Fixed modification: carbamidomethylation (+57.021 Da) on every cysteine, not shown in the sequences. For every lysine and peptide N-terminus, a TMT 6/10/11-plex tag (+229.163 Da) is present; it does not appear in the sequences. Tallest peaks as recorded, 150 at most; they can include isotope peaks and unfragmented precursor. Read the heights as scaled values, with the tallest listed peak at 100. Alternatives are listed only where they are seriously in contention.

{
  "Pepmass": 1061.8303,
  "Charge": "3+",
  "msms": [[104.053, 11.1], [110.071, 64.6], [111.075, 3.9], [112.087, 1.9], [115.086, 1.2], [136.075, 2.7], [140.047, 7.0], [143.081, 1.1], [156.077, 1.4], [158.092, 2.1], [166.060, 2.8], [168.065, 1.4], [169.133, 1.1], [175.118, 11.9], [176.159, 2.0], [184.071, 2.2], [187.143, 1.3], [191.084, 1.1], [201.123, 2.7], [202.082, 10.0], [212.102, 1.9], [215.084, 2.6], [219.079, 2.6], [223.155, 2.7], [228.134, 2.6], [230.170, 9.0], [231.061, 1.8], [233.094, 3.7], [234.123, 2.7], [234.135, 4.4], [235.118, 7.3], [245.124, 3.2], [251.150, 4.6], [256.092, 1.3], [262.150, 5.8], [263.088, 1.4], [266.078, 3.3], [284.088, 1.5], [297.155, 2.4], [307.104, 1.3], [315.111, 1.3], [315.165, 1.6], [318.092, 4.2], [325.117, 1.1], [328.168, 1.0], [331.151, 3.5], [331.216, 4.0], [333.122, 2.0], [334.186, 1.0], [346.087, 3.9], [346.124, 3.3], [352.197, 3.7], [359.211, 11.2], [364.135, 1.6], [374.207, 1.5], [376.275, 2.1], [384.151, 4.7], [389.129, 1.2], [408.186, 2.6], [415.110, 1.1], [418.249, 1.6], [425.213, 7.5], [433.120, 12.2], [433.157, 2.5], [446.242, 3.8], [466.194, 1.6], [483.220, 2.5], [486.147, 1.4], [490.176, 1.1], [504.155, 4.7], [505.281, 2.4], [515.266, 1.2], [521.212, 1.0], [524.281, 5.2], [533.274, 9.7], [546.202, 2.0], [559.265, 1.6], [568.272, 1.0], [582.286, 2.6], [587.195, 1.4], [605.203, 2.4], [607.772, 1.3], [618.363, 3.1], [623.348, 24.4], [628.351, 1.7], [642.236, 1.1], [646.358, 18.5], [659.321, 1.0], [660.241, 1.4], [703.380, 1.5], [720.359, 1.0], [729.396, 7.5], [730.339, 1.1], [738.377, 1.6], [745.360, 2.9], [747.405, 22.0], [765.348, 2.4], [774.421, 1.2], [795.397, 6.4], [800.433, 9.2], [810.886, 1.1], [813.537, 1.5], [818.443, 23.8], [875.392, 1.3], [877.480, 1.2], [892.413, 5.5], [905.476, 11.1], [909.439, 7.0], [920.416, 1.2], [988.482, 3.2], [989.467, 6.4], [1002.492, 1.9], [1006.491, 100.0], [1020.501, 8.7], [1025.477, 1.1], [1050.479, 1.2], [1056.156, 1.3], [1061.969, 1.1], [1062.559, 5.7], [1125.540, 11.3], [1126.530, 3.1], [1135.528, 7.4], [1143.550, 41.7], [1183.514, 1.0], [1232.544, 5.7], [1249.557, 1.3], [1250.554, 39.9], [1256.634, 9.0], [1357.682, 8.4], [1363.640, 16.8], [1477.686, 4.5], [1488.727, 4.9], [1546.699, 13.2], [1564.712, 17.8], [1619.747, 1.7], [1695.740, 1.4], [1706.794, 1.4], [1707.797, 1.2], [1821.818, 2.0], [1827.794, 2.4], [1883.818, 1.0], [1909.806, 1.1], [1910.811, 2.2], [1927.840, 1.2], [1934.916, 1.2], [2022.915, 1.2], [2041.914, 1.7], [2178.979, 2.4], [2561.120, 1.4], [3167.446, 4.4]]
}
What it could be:
* ESSLTASDDDINSMMTIHPNGDVVYSR	99%
Modifications: only the fixed ones
Mass error: -0.3 ppm
Explained intensity: 87%
Bonds covered: 26 of 26
Neutral mass: 3182.469 Da
Order taken from the database: none
Fragment annotation: 104.053 imm(M); 110.071 imm(H); 111.075 imm(H) 13C; 112.087 imm(R-NH3); 136.075 imm(Y); 158.092 y1-NH3; 175.118 y1; 184.071 int(NS-H2O); 191.084 int(SM-CO); 201.123 int(SL); 202.082 int(NS); 212.102 int(PN); 215.084 int(MT-H2O); 219.079 int(SM); 223.155 int(IH-CO); 228.134 int(IN); 230.170 whole tag; 231.061 int(DD); 233.094 int(MT); 235.118 int(HP); 245.124 y2-NH3; 251.150 int(IH); 262.150 y2; 263.088 int(MM); 297.155 int(INS-H2O); 315.111 int(NSM-H2O); 315.165 int(INS); 318.092 int(SDD); 331.216 a1; 333.122 int(NSM); 334.186 int(TIH-H2O); 346.087 int(DDD); 346.124 int(MMT-H2O); 352.197 int(TIH); 359.211 b1; 364.135 int(MMT); 384.151 int(PNGD); 389.129 int(ASDD); 408.186 y3-NH3; 418.249 a2; 425.213 y3; 433.120 int(SDDD); 446.242 b2; 483.220 int(PNGDV); 505.281 a3; 515.266 b3-H2O; 524.281 y4; 533.274 b3; 582.286 int(PNGDVV); 618.363 a4; 623.348 y5; 628.351 b4-H2O; 646.358 b4; 720.359 y6-H2O; 729.396 b5-H2O; 738.377 y6; 747.405 b5; 795.397 y7; 800.433 b6-H2O; 818.443 b6; 877.480 a7; 892.413 y8-NH3; 905.476 b7; 909.439 y8; 988.482 y9-H2O; 989.467 y9-NH3; 1002.492 b8-H2O; 1006.491 y9; 1020.501 b8; 1056.156 p-NH3³⁺; 1125.540 y10-H2O; 1126.530 y10-NH3; 1135.528 b9; 1143.550 y10; 1183.514 y21²⁺; 1232.544 b10-H2O; 1250.554 b10; 1256.634 y11; 1357.682 y12; 1363.640 b11; 1477.686 b12; 1488.727 y13; 1546.699 b13-H2O; 1564.712 b13; 1695.740 b14; 1706.794 y15; 1707.797 y15 13C; 1910.811 b16-NH3; 1927.840 b16; 2022.915 b17-H2O; 2561.120 b22

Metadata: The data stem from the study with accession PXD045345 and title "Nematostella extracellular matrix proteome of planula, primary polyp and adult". The sample material stems from Nematostella vectensis. Sample details: material: decellularized mesoglea (extracellular matrix). Digested with trypsin. Instrument: Q Exactive.